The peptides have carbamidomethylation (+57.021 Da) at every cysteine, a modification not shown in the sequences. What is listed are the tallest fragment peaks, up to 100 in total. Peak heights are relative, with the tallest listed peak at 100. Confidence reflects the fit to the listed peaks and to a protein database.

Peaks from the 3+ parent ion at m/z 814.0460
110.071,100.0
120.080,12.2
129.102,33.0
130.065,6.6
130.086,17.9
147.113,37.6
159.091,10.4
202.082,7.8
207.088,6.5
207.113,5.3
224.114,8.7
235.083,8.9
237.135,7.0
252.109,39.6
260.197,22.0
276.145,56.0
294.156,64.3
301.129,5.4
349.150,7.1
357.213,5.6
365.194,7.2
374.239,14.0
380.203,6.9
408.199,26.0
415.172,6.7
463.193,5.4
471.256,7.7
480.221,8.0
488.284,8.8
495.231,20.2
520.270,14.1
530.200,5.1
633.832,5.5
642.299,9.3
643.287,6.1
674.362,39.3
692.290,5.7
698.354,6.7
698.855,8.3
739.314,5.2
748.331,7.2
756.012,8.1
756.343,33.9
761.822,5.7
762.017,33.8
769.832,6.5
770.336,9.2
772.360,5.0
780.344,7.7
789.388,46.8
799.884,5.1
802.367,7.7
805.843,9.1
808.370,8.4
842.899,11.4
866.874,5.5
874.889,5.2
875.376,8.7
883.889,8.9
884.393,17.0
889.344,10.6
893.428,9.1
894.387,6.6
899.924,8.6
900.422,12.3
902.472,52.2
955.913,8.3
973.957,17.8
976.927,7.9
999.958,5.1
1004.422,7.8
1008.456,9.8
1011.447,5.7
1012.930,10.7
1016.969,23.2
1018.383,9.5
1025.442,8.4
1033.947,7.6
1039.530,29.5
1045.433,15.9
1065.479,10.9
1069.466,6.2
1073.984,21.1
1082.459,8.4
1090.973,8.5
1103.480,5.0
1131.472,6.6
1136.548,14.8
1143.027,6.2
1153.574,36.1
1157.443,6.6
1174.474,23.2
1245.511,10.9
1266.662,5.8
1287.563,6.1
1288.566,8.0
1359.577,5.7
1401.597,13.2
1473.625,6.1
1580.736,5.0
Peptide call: GVHNSFNSSDEINHLDWNNLK (confident)
Modifications: none | Formula: C105H154N32O36 | Calculated mass: 2439.1203 Da | Share of listed intensity explained: 83% | Measured neutral mass: 2439.116 Da
Fragment assignments: imm H (110.071), b3 (294.156), b3-H2O (276.145), y7 (902.472), y6 (789.388), HN internal (252.109), y5 (674.362), y1 (147.113), y9 (1153.574), b7 (756.343), y19(3+) (762.017), a2 (129.102), y8 (1039.530), b4 (408.199), y17(2+) (1016.969), b11 (1174.474), y2 (260.197), y18(2+) (1073.984), b5 (495.231), y1-NH3 (130.086), b16(2+) 13C (884.393), b10 (1045.433), y9-NH3 (1136.548), y8(2+) (520.270), y3 (374.239), b13 (1401.597), y15(2+) 13C (900.422), imm F (120.080), y14(2+) (842.899), y18-NH3(2+) (1065.479), imm W (159.091), y17-NH3(2+) (1008.456), b6 (642.299), b14(2+) 13C (770.336), b16(2+) (883.889), y4 (488.284), HN-CO internal (224.114), b16-NH3(2+) (875.376), y15(2+) (899.924), b19(2+) (1090.973), precursor-NH3(3+) (808.370), b18-NH3(2+) (1025.442), b19-NH3(2+) (1082.459), y11(2+) 13C (698.855), b12 13C (1288.566), NHLD internal (480.221), b17(2+) (976.927), NS internal (202.082), y4-NH3 (471.256), b18(2+) (1033.947), INH internal (365.194), NSF internal (349.150), VH internal (237.135), a4 (380.203), y11(2+) (698.354), WNN internal (415.172), b11-NH3 (1157.443), b14(2+) (769.832), b12 (1287.563), y10 (1266.662), y3-NH3 (357.213), y10(2+) (633.832), WN internal (301.129), NSFN internal (463.193), b7-NH3 (739.314), b16-H2O(2+) (874.889), DWNN internal (530.200), y6-NH3 (772.360), y13-NH3 (1580.736)

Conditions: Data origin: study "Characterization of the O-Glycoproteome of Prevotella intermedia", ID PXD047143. Biological source: Prevotella intermedia ATCC 25611 = DSM 20706. The digesting enzyme was trypsin. Instrument: Orbitrap Fusion Lumos.